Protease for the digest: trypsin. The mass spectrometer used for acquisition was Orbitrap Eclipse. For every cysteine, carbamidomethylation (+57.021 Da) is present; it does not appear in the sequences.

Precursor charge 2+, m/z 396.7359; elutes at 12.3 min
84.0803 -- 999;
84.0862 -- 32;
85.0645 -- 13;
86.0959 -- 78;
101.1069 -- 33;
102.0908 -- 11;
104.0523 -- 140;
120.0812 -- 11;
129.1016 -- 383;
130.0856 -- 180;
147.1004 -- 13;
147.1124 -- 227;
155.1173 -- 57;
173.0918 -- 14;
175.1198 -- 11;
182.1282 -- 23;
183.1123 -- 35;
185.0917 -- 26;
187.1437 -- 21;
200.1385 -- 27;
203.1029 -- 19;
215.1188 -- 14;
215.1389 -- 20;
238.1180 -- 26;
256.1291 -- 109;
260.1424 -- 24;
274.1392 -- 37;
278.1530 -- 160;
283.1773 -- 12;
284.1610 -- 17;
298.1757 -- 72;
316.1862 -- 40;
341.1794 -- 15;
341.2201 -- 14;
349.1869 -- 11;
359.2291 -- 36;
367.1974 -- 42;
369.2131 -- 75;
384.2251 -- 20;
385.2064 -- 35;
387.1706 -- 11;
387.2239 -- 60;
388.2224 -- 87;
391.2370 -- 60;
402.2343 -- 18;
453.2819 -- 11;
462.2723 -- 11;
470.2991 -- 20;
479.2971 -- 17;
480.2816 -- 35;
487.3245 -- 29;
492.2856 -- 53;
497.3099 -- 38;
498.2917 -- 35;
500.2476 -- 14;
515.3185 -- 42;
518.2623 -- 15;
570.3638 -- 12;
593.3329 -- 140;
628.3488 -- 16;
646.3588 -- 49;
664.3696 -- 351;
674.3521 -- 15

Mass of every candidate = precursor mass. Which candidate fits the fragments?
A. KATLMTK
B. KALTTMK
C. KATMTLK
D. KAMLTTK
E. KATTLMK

It's E: KATTLMK.

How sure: 99%
What each peak is: 84.0803: imm. K-NH3 | 86.0959: imm. L/I | 101.1069: a1+ | 104.0523: imm. M | 129.1016: y1-H2O+ | 130.0856: y1-NH3+ | 147.1124: y1+ | 173.0918: AT internal | 182.1282: b2-H2O+ | 183.1123: b2-NH3+ | 185.0917: TT-H2O internal | 187.1437: TL-CO internal | 200.1385: b2+ | 203.1029: TT internal | 215.1389: TL internal | 256.1291: ATT-H2O internal | 260.1424: y2-H2O+ | 274.1392: ATT internal | 278.1530: y2+ | 283.1773: b3-H2O+ | 284.1610: b3-NH3+ | 298.1757: TTL-H2O internal | 316.1862: TTL internal | 384.2251: b4-H2O+ | 385.2064: b4-NH3+ | 387.2239: ATTL internal | 388.2224: precursor-NH3++ | 391.2370: y3+ | 402.2343: b4+ | 487.3245: a5+ | 492.2856: y4+ | 497.3099: b5-H2O+ | 498.2917: b5-NH3+ | 515.3185: b5+ | 593.3329: y5+ | 628.3488: b6-H2O+ | 646.3588: b6+ | 664.3696: y6+